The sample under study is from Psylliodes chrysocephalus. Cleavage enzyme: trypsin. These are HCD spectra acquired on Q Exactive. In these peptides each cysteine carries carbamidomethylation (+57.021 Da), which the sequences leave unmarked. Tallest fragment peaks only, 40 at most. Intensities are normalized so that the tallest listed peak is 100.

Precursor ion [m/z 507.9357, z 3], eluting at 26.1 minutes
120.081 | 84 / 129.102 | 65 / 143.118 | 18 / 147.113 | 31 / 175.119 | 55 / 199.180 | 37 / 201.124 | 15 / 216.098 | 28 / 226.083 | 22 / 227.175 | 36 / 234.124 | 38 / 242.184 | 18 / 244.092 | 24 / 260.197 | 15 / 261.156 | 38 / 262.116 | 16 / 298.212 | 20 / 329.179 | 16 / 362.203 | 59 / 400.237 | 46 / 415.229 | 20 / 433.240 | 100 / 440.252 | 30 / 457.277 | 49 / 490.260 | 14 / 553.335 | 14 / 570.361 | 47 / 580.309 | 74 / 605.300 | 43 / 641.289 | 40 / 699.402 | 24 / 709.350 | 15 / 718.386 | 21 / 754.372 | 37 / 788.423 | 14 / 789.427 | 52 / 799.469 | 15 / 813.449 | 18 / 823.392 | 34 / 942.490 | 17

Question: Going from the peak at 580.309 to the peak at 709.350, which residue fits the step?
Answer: The gap amounts to 129.041; the matching residue is glutamate (E) at residue mass 129.043.

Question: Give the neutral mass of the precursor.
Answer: 1520.785 Da, which is the difference m/z − 1.00728 multiplied by 3.

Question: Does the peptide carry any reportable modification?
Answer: None.

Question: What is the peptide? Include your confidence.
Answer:
* KLSQIENEFATNK, probability 0.99

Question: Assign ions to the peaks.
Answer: y(1) (147.113), y(2) (261.156), y(3) (362.203), y(4) (433.240), y(5) (580.309), y(6) (709.350), y(7) (823.392), b(2) (242.184), b(4) (457.277), b(5) (570.361), b(6) (699.402), b(7) (813.449), b(8) (942.490), y(1)-H2O (129.102), y(4)-H2O (415.229), b(4)-NH3 (440.252), b(5)-NH3 (553.335), int LS (201.124), int SQ (216.098), int EN-H2O (226.083), int EN (244.092), Imm-F (120.081)

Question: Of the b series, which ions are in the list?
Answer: b2, b4, b5, b6, b7 and b8.

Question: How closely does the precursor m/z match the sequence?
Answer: Computed m/z 507.9351, giving +1.2 ppm error.